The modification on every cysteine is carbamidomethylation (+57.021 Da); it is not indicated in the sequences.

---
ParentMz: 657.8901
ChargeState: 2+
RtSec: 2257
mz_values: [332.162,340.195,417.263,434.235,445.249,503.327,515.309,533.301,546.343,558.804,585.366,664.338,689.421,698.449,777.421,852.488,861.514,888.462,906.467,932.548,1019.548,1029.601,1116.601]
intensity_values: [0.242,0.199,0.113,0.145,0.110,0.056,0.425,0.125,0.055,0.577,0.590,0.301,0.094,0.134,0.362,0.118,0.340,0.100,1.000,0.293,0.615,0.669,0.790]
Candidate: SVVPAYIPIVEK (good, 90%)
Modifications: none
Elemental formula: C63H103N13O17
Intensity explained: 38%
Bond coverage: 5 of 11
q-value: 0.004
Observed mass: 1313.766 Da
Specificity: one end was not made by the enzyme
Fragment assignments:
- 332.162: int PAY
- 445.249: int PAYI
- 515.309: y_9(2+)
- 585.366: y_5
- 698.449: y_6
- 861.514: y_7
- 932.548: y_8
- 1029.601: y_9

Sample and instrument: The sample originates from Arabidopsis thaliana. Sample details: strain: Col-0; time: 2.5 weeks growth; medium: soil, 16 hour photoperiod. The proteins had been digested by trypsin. Run on Q Exactive.